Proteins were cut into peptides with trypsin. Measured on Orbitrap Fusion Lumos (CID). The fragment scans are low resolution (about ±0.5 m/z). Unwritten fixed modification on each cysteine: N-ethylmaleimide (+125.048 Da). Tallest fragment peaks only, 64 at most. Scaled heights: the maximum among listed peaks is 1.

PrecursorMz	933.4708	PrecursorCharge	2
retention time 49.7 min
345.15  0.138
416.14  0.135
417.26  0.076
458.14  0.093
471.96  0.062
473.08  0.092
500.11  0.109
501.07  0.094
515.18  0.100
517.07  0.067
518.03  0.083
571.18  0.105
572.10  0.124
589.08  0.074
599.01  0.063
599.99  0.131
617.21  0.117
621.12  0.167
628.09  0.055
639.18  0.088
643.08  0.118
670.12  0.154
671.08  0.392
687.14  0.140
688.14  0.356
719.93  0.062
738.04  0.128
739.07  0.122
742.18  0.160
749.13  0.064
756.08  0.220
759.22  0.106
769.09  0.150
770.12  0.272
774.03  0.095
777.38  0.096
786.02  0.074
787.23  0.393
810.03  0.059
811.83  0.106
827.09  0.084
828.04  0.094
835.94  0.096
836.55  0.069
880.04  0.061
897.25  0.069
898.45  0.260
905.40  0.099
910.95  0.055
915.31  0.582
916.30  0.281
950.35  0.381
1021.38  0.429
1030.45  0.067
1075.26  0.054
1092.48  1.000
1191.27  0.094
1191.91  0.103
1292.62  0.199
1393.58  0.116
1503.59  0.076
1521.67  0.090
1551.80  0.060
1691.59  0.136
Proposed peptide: NEAGTTTVAANSQYLGIR
Match confidence: 0.99
PTMs: none
Chemical formula: C78H128N24O29
Calculated mass: 1864.9279 Da
Error: -0.5 ppm
Matched intensity: 38%
Bonds covered: 12 of 17
Residues whose order the peaks leave open: N1-E2, G4-T5, T7-V8, S12-Q13, G16-I17
Peak assignments: y3 345.15, y4 458.14, y5 621.12, y8 950.35, y9 1021.38, y10 1092.48, y12 1292.62, y13 1393.58, y15 1551.80, y16(2+) 811.83, b5 473.08, b11 1030.45, b15 1521.67, b17 1691.59, y13-H2O(2+) 688.14, b8-H2O 756.08, b15-H2O 1503.59